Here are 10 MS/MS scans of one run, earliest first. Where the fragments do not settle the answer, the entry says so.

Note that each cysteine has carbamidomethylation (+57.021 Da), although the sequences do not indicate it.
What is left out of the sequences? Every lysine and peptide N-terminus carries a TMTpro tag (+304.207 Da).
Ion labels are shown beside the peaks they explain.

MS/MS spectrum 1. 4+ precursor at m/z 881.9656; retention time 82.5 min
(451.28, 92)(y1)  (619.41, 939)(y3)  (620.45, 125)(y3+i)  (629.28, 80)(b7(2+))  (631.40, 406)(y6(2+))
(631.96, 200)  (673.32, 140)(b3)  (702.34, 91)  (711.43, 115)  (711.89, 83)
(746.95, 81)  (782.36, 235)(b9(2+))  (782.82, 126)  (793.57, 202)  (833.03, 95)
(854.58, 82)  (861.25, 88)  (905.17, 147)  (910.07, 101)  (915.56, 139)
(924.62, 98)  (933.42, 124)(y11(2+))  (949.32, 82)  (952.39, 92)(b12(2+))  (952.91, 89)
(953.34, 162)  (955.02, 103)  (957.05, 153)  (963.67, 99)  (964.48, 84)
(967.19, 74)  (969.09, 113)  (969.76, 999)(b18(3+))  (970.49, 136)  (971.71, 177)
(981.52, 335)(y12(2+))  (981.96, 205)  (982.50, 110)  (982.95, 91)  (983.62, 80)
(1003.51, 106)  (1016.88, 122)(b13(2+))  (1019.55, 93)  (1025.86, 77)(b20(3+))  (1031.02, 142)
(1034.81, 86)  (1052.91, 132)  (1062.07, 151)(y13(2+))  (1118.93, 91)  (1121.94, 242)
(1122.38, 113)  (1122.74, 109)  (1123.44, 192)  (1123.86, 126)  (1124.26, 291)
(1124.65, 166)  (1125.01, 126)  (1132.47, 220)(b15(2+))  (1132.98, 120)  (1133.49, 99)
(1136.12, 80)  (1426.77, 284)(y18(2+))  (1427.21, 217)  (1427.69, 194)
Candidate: RPN[Deamidated]CYLFFCPNEEACPLKPAK
Match probability: 70%
Not ruled out: R[Deamidated]PNCYLFFCPNEEACPLKPAK, 20%
Localization is not certain.
Protein's organism: Macaca mulatta

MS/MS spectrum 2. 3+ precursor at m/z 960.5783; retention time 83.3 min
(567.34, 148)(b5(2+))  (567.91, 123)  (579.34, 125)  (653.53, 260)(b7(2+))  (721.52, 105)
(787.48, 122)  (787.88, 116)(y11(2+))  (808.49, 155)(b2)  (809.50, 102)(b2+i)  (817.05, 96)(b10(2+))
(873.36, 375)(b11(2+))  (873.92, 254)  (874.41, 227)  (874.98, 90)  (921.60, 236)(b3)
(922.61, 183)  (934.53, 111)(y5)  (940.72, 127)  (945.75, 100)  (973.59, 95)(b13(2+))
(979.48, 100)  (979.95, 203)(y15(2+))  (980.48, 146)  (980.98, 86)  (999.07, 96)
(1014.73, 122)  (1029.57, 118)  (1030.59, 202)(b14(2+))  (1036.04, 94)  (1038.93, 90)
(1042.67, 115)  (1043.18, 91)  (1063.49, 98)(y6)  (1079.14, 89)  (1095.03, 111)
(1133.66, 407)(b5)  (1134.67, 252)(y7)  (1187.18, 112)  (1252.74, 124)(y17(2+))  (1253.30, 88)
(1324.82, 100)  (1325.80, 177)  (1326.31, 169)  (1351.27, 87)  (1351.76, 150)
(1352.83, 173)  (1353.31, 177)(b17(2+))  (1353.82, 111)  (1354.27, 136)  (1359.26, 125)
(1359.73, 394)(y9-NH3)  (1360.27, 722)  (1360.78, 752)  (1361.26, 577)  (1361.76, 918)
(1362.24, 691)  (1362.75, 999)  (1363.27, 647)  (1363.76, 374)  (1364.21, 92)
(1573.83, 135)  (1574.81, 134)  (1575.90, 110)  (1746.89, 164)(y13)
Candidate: AKLPDATPTELAELVN[Deamidated]KR
Match probability: 70%
Not ruled out: AKLPDATPTELAELVNKR at M+1, 20%
Deamidation and a 13C precursor both add about 1 Da.
Protein's organism: Macaca mulatta

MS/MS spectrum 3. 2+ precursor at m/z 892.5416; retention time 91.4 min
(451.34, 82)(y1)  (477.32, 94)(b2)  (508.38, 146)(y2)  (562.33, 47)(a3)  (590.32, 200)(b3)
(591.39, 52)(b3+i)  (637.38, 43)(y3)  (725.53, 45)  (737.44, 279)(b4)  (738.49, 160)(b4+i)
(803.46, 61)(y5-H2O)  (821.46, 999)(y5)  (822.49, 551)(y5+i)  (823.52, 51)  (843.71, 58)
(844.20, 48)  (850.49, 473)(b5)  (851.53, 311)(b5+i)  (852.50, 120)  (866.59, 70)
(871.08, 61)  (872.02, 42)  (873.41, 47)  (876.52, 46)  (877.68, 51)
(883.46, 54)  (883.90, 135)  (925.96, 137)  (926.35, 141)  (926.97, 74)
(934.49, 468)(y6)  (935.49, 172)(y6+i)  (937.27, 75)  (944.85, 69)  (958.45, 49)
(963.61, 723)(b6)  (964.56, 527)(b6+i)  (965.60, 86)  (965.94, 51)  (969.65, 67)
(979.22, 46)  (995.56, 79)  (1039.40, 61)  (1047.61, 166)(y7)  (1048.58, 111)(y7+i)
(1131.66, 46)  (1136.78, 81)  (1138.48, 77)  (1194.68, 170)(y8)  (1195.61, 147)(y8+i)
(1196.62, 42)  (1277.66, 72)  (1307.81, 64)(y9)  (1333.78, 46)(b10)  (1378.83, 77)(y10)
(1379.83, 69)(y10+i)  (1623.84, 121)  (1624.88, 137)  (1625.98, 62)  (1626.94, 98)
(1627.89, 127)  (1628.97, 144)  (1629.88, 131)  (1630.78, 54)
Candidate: TALFILPSEGK
Match probability: 99%
Intensity explained: 68%
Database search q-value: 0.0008
Cleavage: one end was not made by the enzyme

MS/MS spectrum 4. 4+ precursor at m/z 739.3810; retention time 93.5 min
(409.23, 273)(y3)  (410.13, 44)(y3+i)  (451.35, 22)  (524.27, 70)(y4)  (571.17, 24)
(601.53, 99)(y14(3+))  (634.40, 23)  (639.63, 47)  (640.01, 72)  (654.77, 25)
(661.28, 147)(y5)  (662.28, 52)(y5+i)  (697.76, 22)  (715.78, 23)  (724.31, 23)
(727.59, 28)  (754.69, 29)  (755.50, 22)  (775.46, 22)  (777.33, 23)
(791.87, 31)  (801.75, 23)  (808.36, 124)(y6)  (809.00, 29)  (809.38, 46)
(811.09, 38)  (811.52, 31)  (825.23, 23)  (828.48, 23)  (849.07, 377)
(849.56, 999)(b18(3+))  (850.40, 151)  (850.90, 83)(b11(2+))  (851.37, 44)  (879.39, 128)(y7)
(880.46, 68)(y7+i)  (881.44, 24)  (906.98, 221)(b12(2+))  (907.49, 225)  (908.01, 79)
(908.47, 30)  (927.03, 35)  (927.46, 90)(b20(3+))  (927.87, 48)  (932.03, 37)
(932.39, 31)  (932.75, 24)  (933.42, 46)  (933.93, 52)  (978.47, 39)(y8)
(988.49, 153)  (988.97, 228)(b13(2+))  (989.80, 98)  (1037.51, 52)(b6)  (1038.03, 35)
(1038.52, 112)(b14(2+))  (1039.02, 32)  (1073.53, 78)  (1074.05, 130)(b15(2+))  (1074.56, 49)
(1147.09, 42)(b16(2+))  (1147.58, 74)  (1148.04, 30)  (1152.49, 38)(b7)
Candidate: FLQTQDDRPFFLYVAFHDPHR at M+1
Match probability: 99%
Intensity explained: 56%
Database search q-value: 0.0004

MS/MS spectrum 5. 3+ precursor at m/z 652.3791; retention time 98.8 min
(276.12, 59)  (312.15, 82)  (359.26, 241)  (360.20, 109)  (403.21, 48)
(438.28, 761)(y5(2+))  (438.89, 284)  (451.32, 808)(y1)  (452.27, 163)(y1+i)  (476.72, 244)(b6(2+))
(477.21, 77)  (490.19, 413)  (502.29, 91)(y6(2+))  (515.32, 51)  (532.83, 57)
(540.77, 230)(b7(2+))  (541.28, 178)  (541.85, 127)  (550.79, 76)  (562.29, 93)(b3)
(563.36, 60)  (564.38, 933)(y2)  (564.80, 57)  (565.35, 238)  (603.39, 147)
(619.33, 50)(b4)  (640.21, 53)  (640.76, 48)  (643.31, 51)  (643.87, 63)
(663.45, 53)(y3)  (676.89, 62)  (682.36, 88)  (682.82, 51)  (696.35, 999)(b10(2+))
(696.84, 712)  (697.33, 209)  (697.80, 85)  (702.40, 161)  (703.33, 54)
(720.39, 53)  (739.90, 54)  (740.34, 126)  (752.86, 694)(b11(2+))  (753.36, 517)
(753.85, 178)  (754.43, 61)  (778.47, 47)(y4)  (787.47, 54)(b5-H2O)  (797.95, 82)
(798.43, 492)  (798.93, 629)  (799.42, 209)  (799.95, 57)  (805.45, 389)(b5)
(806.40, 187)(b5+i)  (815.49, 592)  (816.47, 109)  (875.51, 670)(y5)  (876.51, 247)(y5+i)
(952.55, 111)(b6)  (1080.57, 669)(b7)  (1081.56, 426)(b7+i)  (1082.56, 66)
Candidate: SGIGWFQPDVLK
Match probability: 99%
Intensity explained: 52%
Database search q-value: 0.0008
Protein's organism: Macaca mulatta
Cleavage: one end was not made by the enzyme

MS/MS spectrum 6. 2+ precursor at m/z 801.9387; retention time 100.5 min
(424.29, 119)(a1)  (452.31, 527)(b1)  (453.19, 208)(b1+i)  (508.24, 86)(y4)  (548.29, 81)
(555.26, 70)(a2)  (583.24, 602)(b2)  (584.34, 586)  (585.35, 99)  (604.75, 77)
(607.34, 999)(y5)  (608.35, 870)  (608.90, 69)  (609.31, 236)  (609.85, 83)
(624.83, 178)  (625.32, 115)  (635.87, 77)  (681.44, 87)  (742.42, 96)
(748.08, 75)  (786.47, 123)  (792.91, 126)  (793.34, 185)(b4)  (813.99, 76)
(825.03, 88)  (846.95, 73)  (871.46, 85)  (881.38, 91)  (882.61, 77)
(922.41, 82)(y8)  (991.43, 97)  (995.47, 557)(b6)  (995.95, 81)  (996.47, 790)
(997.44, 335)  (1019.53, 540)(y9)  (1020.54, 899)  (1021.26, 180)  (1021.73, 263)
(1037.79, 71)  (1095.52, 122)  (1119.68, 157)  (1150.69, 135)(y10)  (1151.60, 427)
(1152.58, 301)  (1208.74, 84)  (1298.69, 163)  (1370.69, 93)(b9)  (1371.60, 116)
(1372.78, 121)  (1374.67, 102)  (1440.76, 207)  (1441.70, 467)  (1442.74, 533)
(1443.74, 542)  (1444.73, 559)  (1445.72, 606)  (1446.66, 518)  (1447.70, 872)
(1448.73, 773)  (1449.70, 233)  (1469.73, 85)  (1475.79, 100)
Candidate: FMPLSDVLYGR at M+1
Match probability: 99%
Intensity explained: 24%
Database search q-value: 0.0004
Protein's organism: Macaca mulatta

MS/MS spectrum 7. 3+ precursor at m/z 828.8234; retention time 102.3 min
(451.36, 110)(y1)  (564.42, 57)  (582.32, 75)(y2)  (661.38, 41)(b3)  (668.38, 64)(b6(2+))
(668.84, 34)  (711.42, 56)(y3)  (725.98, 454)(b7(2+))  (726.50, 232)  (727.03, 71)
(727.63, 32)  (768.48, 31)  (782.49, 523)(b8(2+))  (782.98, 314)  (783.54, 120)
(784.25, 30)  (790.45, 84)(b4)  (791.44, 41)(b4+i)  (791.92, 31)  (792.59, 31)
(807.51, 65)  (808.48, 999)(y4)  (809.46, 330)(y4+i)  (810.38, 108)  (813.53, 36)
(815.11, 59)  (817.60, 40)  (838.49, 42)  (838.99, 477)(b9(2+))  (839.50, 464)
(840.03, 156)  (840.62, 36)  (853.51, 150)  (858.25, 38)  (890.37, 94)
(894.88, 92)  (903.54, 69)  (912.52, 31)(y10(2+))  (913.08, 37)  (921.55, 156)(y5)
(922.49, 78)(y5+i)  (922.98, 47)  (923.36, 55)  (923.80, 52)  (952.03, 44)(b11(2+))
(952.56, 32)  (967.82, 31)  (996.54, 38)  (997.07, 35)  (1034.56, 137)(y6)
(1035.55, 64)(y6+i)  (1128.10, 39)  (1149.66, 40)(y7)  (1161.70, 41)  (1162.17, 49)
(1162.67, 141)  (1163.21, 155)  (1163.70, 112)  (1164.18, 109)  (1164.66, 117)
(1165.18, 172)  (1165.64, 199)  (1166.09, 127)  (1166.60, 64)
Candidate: NLEEIKDLLPEMK
Match probability: 99%
Intensity explained: 48%
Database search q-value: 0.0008
Protein's organism: Macaca mulatta
Cleavage: one end was not made by the enzyme

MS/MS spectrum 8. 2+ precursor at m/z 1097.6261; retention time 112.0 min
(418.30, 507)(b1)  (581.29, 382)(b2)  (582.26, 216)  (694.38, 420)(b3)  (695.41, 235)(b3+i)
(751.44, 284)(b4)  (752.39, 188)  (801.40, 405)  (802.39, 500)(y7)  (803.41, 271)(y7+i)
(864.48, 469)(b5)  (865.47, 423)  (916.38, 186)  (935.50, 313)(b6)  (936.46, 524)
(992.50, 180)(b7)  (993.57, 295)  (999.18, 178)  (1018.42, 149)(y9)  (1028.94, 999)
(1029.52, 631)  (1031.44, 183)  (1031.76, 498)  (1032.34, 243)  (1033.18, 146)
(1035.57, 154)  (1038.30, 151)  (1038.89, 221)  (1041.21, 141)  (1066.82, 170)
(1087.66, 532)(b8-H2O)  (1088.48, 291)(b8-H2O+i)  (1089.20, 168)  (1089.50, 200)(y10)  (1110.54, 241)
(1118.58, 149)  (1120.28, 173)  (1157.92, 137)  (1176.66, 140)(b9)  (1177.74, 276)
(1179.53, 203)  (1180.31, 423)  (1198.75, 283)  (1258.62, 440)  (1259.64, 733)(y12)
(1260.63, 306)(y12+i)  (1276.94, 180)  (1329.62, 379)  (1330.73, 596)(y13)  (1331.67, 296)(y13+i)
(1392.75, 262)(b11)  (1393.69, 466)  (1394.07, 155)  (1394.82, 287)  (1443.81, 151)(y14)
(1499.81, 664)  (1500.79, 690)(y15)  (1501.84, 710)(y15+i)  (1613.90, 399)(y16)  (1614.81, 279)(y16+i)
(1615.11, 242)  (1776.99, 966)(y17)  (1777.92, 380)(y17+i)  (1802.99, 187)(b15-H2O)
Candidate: LYIGLAGLATDVQ[Deamidated]TVAQR
Match probability: 50%
Not ruled out: LYIGLAGLATDVQTVAQ[Deamidated]R, 30%
Localization is not certain.

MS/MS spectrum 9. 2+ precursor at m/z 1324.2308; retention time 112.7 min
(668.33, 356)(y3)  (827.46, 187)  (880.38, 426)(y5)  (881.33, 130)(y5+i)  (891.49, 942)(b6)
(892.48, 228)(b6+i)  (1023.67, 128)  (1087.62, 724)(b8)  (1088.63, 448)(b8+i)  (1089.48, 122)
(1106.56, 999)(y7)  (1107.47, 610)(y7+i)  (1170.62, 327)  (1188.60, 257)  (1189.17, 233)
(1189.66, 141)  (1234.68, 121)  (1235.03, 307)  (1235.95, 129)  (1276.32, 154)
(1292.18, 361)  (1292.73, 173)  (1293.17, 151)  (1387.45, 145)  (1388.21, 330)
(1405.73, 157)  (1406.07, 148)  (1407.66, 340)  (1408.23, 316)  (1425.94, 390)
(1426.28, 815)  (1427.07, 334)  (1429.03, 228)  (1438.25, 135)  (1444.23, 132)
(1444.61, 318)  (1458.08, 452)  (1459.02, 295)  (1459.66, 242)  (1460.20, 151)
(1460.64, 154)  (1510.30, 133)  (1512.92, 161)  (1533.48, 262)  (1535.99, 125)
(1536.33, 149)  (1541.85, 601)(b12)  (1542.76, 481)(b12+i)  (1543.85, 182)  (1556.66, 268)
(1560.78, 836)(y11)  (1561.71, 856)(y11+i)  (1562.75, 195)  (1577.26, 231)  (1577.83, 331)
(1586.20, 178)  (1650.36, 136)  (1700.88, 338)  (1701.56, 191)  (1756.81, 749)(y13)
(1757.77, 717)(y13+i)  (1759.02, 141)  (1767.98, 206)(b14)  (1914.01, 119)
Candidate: GILM[Oxidation]GVPVPFPIPEPDGCK
Match probability: 75%

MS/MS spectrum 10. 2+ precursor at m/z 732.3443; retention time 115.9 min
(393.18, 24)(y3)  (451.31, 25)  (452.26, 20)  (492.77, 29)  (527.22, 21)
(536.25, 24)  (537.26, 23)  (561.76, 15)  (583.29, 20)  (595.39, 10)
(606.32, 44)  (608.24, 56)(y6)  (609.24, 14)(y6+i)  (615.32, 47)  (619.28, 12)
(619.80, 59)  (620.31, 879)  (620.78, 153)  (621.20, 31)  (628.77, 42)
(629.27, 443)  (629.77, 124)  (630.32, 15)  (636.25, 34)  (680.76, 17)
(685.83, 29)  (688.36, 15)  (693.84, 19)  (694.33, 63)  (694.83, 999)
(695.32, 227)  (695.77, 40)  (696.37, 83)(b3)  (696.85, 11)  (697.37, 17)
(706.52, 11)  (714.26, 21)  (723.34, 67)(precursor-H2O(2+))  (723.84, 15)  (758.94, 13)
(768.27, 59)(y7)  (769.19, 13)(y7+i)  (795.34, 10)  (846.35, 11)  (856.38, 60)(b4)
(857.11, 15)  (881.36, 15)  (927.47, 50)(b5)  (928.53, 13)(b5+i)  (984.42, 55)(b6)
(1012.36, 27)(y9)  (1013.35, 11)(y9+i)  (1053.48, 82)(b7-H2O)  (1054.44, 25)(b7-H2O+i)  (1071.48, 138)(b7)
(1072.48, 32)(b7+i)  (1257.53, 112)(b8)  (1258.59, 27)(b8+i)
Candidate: FMLCAGSWMG
Match probability: 90%
Intensity explained: 21%
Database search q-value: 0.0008
Cleavage: one end was not made by the enzyme

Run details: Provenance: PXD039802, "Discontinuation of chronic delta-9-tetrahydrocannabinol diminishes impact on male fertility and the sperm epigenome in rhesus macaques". Species: Macaca mulatta. Adult male rhesus macaques consumed daily THC edibles with stepwise dose increases, then stopped THC; each animal served as its own control. Seminal fluid was sampled before THC, at moderate and heavy THC doses, and after discontinuation, and compared by TMT quantitative proteomics. The peptides result from digestion with trypsin. Analysis was carried out on Orbitrap Fusion. Fragment masses are of low resolution, good to about 0.5 m/z.